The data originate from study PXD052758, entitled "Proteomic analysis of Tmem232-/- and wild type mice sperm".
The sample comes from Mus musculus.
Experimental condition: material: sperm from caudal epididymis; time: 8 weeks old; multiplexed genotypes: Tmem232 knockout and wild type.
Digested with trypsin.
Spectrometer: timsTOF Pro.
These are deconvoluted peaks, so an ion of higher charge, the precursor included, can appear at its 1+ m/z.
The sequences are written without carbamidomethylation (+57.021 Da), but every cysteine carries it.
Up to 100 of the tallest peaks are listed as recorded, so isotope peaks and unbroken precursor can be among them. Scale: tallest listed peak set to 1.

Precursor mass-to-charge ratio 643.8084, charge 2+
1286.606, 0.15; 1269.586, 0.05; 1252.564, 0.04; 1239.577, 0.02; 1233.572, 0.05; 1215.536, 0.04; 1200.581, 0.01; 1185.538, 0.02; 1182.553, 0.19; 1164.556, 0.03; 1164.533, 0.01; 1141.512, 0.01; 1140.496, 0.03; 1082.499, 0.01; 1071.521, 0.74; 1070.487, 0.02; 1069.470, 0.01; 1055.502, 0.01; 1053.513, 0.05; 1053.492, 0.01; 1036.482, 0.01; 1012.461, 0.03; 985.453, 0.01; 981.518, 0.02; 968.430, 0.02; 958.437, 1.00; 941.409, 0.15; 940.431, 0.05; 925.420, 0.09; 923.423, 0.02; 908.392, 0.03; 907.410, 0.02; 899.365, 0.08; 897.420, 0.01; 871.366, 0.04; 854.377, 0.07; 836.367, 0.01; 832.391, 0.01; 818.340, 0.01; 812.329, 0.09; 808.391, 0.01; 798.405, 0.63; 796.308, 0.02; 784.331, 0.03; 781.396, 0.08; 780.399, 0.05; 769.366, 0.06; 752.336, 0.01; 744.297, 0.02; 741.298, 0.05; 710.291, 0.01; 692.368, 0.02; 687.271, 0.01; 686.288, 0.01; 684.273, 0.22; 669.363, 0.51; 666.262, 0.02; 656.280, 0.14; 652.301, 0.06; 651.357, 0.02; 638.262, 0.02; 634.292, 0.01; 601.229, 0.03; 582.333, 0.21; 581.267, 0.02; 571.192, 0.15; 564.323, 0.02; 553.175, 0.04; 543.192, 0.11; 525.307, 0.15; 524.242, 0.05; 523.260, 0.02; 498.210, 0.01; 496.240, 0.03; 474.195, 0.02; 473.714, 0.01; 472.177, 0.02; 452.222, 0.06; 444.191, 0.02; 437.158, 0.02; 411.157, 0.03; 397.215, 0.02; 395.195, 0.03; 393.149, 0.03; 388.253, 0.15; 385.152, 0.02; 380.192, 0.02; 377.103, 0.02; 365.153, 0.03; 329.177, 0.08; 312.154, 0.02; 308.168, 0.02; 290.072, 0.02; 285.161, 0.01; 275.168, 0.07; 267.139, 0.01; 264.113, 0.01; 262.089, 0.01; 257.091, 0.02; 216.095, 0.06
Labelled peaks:
| m/z | ion |
|---|---|
| 275.168 | y3 |
| 388.253 | y4 |
| 525.307 | y5 |
| 582.333 | y6 |
| 669.363 | y7 |
| 798.405 | y8 |
| 958.437 | y9 |
| 1071.521 | y10 |
| 216.095 | b2 |
| 329.177 | b3 |
| 899.365 | b8 |
| 1012.461 | b9 |
| 1069.470 | b10 |
| 1140.496 | b11 |
| 651.357 | y7-H2O |
| 780.399 | y8-H2O |
| 781.396 | y8-NH3 |
| 940.431 | y9-H2O |
| 941.409 | y9-NH3 |
| 1053.513 | y10-H2O |
| 1182.553 | y11-NH3 |
| 312.154 | b3-NH3 |
| 472.177 | b4-NH3 |
| 601.229 | b5-NH3 |
| 687.271 | b6-H2O |
| 744.297 | b7-H2O |
| 498.210 | b9-NH3^2 |
| 871.366 | a8 |
| 1286.606 | p |
| 308.168 | int(GHL) |
| 411.157 | int(ESGH) |
Best match: SQLCESGHLGAK (confidence 99%)
Mass error: -4.8 ppm | Intensity explained: 67% | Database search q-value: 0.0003 | Protein match: KUNITZ5 (Spint5, Q32ZM2) | Taxon: Mus musculus | Precursor neutral mass: 1285.602 Da | Order not fixed by the main ion series: S1-Q2